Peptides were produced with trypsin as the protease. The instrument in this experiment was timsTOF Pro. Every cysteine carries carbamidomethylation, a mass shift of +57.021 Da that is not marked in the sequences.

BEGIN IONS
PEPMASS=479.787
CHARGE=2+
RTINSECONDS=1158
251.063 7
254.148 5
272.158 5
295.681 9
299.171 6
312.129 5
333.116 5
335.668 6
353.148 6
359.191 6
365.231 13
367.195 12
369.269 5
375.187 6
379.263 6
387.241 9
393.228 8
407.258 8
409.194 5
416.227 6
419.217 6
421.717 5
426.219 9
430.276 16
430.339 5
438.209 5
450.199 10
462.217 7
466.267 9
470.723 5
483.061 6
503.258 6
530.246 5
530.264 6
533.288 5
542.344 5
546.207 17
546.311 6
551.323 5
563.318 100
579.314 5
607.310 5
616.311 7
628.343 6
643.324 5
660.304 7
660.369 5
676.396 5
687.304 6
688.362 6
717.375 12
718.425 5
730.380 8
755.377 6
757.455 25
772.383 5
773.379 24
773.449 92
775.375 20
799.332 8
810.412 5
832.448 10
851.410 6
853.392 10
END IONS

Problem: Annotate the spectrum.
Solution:
y3	367.20
y4	466.27
y5	563.32
y6	676.40
y7	773.45

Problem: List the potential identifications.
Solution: GKPLPVYGK
Probability correct: 99%

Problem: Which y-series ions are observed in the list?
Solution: y3, y4, y5, y6 and y7.

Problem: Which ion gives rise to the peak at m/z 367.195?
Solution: The ion observed at m/z 367.195 is y3. It represents the last 3 residues (YGK), charge 1+.

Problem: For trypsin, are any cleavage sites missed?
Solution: No, none.

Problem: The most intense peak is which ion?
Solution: Identity of m/z 563.318: y5 - the last 5 residues (PVYGK), charge 1+.